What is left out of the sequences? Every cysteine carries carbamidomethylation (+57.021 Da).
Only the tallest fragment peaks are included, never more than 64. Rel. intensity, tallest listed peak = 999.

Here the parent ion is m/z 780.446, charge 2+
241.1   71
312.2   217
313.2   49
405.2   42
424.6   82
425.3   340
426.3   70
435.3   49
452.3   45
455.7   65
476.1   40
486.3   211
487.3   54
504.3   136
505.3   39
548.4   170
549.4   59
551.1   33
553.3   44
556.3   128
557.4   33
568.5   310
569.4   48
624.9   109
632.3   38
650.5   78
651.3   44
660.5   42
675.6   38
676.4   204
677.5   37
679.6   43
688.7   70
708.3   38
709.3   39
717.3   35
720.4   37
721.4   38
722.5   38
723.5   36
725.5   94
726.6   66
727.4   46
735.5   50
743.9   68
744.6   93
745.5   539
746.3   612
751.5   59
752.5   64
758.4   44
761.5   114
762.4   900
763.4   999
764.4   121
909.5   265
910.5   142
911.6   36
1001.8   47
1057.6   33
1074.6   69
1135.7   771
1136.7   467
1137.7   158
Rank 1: (fo)-VLALPEPSPAAPTLR
Conf.: 80%
Other contenders: something else, probability 20%
Neutral mass: 1558.877 Da
What each peak is:
241.1	b2
312.2	b3
425.3	b4
426.3	b4 isotope
486.3	y4
487.3	y4 isotope
504.3	b5-H2O
557.4	y5
568.5	y11^2+
624.9	y12^2+
660.5	y13^2+
720.4	a7
725.5	y7
909.5	y9
910.5	y9 isotope
1074.6	b11
1135.7	y11
1136.7	y11 isotope

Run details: Sample organism: Homo sapiens. Recorded for this sample: material: carotid atherosclerotic plaque tissue; clinical group: carotid atherosclerosis; method: SDS-PAGE in-gel tryptic digest, label-free LC-MS/MS; fraction: gel band 1. Protease used: trypsin. Fragmented using CID. The fragment scans are low resolution (about ±0.5 m/z).